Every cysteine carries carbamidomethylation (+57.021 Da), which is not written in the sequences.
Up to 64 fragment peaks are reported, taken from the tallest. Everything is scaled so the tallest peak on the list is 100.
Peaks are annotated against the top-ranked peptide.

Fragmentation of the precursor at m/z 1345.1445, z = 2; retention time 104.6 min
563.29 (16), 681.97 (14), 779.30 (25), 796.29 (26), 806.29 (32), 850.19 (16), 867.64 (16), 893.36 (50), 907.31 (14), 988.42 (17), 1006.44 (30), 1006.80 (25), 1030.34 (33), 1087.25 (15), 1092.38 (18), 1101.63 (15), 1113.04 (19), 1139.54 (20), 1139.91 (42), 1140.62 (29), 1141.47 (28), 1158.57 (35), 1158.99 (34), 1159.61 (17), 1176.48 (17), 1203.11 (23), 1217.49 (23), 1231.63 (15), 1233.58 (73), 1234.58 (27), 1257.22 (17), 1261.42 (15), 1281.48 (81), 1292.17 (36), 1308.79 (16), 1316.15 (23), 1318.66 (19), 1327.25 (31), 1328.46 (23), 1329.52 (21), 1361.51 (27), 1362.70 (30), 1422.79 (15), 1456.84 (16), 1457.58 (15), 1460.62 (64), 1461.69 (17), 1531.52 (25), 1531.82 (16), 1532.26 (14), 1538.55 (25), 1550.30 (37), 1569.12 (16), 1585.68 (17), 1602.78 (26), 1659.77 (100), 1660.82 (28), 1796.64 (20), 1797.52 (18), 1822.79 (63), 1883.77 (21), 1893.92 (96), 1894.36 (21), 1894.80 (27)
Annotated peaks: 563.29 (y5), 806.29 (y8), 893.36 (y9), 1006.44 (y10), 1176.48 (y12), 1233.58 (y13), 1361.51 (y14), 1460.62 (y15), 1531.82 (y16), 1602.78 (y17), 1659.77 (y18), 1822.79 (y19), 1893.92 (y20), 1203.11 (y25(2+)), 796.29 (b8), 1030.34 (b10), 1158.57 (b12), 1883.77 (b20), 988.42 (y10-H2O), 779.30 (b8-NH3), 1140.62 (b12-H2O), 1234.58 (y13 M+1), 1461.69 (y15 M+1), 1660.82 (y18 M+1)
Proposed peptide: GINPDEAVAYGAAVQGGILSGEGGEETK [very high]
Mods: none
Chemical formula: C114H181N31O44
Monoisotopic mass: 2688.2879 Da
Mass error: -5.0 ppm
Intensity explained: 50%
Cleavages seen: 14 of 27
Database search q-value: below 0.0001
Source protein: Uncharacterized protein (AB1Y20_014575, A0AB34IES0)
Position in protein: 381-408
Precursor neutral mass: 2688.274 Da

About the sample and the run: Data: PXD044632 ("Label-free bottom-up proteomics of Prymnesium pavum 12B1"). Sample origin: Prymnesium parvum. Conditions of this sample: strain: 12B1; material: lyophilized cell pellet; extract: tryptic peptides (urea/SDS lysate). The protease here was trypsin. The measurements used Orbitrap Fusion as the mass spectrometer and CID for fragmentation. Fragment m/z values are accurate only to about 0.5.